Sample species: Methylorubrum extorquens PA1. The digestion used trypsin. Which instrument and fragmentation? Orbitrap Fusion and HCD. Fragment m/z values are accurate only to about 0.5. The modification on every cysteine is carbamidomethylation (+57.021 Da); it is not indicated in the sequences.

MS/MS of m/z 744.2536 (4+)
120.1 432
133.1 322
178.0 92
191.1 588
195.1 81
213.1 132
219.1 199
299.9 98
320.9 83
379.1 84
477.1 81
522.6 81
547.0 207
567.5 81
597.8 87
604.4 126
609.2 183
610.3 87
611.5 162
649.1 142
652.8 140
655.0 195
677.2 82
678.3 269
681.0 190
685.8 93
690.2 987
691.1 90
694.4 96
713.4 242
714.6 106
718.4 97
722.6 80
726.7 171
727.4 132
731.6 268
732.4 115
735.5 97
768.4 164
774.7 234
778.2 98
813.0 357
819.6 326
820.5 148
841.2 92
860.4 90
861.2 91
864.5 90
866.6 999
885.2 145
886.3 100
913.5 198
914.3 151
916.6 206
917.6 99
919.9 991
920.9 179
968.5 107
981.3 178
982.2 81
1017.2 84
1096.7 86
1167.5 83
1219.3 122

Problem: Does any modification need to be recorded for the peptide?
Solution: None.

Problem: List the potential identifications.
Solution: AFCCDECAEGHPDHAGCDHAGCSCHG, 99%

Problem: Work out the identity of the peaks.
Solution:
120.1 immonium F
191.1 a2
195.1 y2-18
213.1 y2
219.1 b2
379.1 b3
609.2 y11^2+
611.5 y17^3+
677.2 y6
713.4 y13^2+
813.0 y22^3+
819.6 y15^2+
885.2 y8
886.3 y8 13C
916.6 y17^2+
968.5 y25^3+
981.3 y18^2+
1096.7 y20^2+

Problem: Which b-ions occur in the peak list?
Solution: b2 and b3.

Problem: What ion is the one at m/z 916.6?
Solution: For m/z 916.6, the assignment is y17^2+: the last 17 residues (GHPDHAGCDHAGCSCHG), charge 2+.